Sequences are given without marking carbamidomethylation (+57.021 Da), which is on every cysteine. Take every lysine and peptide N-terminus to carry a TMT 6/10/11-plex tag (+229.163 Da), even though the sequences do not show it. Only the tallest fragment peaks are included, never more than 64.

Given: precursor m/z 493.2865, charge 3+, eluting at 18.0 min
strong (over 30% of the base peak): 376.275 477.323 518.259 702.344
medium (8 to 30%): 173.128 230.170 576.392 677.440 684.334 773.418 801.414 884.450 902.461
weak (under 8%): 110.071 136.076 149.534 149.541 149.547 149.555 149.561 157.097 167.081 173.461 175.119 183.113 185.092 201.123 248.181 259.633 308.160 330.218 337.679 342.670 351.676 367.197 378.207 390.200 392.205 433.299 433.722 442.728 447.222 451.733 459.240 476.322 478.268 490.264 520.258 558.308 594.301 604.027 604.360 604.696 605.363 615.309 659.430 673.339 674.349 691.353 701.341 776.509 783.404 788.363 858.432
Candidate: CGAPSVTVTK (secure, 99%)
Elemental formula: C58[13C]8H114N14[15N]2O19S
Theoretical neutral mass: 1476.8376 Da
Error: +0.1 ppm
Share of listed intensity explained: 77%
Cleavages seen: 9 of 9
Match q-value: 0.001
Species: Homo sapiens
Observed mass: 1476.838 Da
Peaks accounted for:
157.097  internal-PS-CO
167.081  internal-PS-H2O
173.128  internal-VT-CO
183.113  internal-VT-H2O
185.092  internal-PS
201.123  internal-VT
230.170  cleaved tag
330.218  y4-H2O++
376.275  y1
390.200  b1
447.222  b2
477.323  y2
490.264  a3
518.259  b3
576.392  y3
615.309  b4
659.430  y4-H2O
674.349  a5
677.440  y4
684.334  b5-H2O
702.344  b5
773.418  a6
776.509  y5
783.404  b6-H2O
801.414  b6
884.450  b7-H2O
902.461  b7

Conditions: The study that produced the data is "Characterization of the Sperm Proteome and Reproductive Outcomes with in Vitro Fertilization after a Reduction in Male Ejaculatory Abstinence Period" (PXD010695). The specimen is from Homo sapiens. Sample details: material: sperm from semen; clinical group: normal. Proteolysis: trypsin. Spectra from Orbitrap Fusion, fragmentation method HCD.